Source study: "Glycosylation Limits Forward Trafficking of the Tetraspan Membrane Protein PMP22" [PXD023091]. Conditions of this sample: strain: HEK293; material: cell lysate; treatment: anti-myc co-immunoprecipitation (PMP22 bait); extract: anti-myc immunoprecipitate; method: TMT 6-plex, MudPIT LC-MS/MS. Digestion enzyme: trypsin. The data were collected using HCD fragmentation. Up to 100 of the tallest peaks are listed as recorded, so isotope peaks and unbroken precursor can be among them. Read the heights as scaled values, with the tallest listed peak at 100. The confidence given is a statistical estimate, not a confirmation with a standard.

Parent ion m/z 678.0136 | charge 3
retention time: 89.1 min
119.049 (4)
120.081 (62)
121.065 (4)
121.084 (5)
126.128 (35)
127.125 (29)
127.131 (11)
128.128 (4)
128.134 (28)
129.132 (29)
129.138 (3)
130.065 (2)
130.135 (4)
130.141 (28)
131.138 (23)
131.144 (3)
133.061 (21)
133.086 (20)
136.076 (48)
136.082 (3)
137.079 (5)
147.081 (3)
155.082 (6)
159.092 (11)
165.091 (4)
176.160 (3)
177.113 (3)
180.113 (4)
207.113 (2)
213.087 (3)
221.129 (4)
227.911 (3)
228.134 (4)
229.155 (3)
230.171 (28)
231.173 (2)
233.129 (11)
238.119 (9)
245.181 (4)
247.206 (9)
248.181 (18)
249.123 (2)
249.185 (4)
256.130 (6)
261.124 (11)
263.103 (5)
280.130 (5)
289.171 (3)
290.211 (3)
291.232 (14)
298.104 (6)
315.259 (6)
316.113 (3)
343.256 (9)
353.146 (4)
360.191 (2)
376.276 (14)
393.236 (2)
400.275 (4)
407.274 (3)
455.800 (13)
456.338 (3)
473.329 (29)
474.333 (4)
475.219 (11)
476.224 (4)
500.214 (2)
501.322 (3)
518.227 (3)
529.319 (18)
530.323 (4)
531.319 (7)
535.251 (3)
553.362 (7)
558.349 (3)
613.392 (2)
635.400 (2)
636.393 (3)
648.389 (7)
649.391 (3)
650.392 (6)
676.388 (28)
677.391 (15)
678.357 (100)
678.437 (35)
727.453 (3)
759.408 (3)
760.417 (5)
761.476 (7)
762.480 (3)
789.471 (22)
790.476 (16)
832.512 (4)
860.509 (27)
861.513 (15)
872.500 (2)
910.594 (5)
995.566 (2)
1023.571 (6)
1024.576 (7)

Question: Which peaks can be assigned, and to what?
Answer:
120.081	immonium F
121.084	immonium F isotope
126.128	reporter ion
127.125	reporter ion
127.131	reporter ion
128.128	reporter ion
128.134	reporter ion
129.132	reporter ion
129.138	reporter ion
130.135	reporter ion
130.141	reporter ion
131.138	reporter ion
131.144	reporter ion
133.061	y1
136.076	immonium Y
137.079	immonium Y isotope
230.171	whole tag
231.173	whole tag isotope
238.119	PGT-H2O internal
256.130	PGT internal
263.103	y2-NH3
280.130	y2
315.259	a1
343.256	b1
360.191	PYV internal
400.275	b2
475.219	PYVD internal
476.224	PYVD internal isotope
501.322	a3
518.227	y5-NH3
529.319	b3
530.323	b3 isotope
535.251	y5
648.389	a4
649.391	a4 isotope
676.388	b4
677.391	b4 isotope
761.476	a5
762.480	a5 isotope
789.471	b5
790.476	b5 isotope
832.512	a6
860.509	b6
861.513	b6 isotope
1023.571	b7
1024.576	b7 isotope

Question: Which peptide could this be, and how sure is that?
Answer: [+229.1629]-LGEFLAYPYVDPGTFN
Probability: 99%

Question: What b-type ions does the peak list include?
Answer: b1, b2, b3, b4, b5, b6 and b7.